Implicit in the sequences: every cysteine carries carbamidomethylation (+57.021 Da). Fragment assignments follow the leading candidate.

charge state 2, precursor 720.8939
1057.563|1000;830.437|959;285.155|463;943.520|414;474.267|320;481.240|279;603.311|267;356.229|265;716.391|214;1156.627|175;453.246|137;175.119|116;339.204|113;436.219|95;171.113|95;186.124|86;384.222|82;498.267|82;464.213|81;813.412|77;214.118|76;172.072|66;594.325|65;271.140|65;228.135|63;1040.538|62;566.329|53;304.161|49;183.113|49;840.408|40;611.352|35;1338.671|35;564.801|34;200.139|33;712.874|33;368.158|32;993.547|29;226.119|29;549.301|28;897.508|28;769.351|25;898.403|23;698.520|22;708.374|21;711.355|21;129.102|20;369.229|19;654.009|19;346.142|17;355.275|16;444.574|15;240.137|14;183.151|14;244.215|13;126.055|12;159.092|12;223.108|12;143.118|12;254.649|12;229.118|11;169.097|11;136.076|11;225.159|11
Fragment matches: 175.119 [y1 +R], 304.161 [y2 +E], 474.267 [y4 +GL], 603.311 [y5 +E], 716.391 [y6 +L], 830.437 [y7 +N], 943.520 [y8 +I], 1057.563 [y9 +N], 1156.627 [y10 +V], 171.113 [b2 +IG], 285.155 [b3 +N], 384.222 [b4 +V], 498.267 [b5 +N], 611.352 [b6 +I], 813.412 [y7-NH3], 1040.538 [y9-NH3], 481.240 [b5-NH3], 594.325 [b6-NH3], 708.374 [b7-NH3], 143.118 [a2], 356.229 [a4], 172.072 [int GN], 186.124 [int NV-CO], 200.139 [int NI-CO], 214.118 [int NV], 228.135 [int NI], 271.140 [int GNV]
Sequences that fit:
#1 IGNVNINLEGLER | confident
Formula: C61H105N19O21
Mass error: +0.0 ppm
Share of listed intensity explained: 83%
From protein: Sorting assembly machinery 50 kDa subunit, putative (PF3D7_0608310, A0A143ZW95)
Location: 11-23
Neutral mass: 1439.773 Da
Order not fixed by the main ion series: I1-G2, G10-L11

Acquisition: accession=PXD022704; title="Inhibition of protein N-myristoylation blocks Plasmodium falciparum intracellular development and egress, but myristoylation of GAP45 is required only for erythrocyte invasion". Source organism: Plasmodium falciparum 3D7. Conditions of this sample: strain: 3D7; material: schizont-stage parasites (saponin-lysed infected erythrocytes); treatment: vehicle (DMSO); time: 11 hours labelling, 34 to 45 hours post-invasion; medium: RPMI 1640 with Albumax II; extract: YnMyr-labelled proteins, neutravidin enriched. Protein digestion was performed with trypsin. The experiment used Q Exactive as its mass spectrometer.